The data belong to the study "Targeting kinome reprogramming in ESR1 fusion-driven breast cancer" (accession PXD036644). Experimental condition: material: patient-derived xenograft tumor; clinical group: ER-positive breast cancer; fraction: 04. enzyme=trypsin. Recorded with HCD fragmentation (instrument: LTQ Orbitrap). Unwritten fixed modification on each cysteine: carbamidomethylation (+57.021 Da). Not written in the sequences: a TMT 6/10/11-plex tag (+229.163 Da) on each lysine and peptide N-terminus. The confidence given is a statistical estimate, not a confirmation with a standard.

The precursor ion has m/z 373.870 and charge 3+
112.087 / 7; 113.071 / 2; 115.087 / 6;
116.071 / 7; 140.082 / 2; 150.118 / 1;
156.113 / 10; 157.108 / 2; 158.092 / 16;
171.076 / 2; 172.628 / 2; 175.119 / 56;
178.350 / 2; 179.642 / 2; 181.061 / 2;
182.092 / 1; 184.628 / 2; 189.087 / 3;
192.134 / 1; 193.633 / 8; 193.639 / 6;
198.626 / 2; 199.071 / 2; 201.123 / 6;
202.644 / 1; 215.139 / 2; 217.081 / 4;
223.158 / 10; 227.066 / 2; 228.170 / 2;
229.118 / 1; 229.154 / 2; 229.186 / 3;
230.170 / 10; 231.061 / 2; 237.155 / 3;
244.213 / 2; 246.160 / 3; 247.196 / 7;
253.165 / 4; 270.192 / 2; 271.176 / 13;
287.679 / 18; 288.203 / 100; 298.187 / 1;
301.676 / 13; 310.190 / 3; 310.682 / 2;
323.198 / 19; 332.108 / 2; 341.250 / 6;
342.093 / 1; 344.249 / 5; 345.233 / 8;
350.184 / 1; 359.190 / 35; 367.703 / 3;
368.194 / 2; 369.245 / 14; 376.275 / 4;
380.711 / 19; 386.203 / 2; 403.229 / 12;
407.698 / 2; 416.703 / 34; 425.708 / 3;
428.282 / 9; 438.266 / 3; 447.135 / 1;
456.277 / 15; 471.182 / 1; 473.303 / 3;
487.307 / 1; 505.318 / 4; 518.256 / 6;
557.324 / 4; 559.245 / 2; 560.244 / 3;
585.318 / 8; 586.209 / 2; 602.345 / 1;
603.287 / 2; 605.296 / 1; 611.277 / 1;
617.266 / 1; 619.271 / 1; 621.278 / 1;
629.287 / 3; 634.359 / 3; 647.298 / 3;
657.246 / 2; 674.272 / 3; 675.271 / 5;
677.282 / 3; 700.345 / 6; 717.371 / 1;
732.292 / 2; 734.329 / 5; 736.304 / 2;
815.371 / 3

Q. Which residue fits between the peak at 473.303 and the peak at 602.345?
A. A residue mass of 129.043, that of glutamate (E), matches the observed gap of 129.042.

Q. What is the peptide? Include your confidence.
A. RSEDDLR
Certainty: almost certain

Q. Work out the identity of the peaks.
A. 112.087 (immonium R-NH3), 157.108 (y1-H2O), 158.092 (y1-NH3), 175.119 (y1), 189.087 (int(SE-CO)), 193.639 (b1++), 199.071 (int(SE-H2O)), 201.123 (int(DL-CO)), 217.081 (int(SE)), 229.118 (int(DL)), 230.170 (cleaved tag), 231.061 (int(DD)), 237.155 (b2++), 270.192 (y2-H2O), 271.176 (y2-NH3), 288.203 (y2), 301.676 (b3++), 332.108 (int(SED)), 350.184 (b4-H2O++), 359.190 (b4++), 368.194 (parent-NH3+++), 386.203 (y3-NH3), 403.229 (y3), 407.698 (b5-H2O++), 416.703 (b5++), 447.135 (int(SEDD)), 456.277 (b2-NH3), 473.303 (b2), 518.256 (y4), 585.318 (b3-NH3), 602.345 (b3), 629.287 (y5-H2O), 647.298 (y5), 700.345 (b4-NH3), 717.371 (b4), 734.329 (y6), 815.371 (b5-NH3)

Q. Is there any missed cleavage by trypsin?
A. 1, after R1.

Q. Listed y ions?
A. y1, y2, y3, y4, y5 and y6.

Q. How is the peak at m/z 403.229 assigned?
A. Peak m/z 403.229 -> y3: the last 3 residues (DLR), charge 1+.

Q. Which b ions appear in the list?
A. b1, b2, b3, b4 and b5.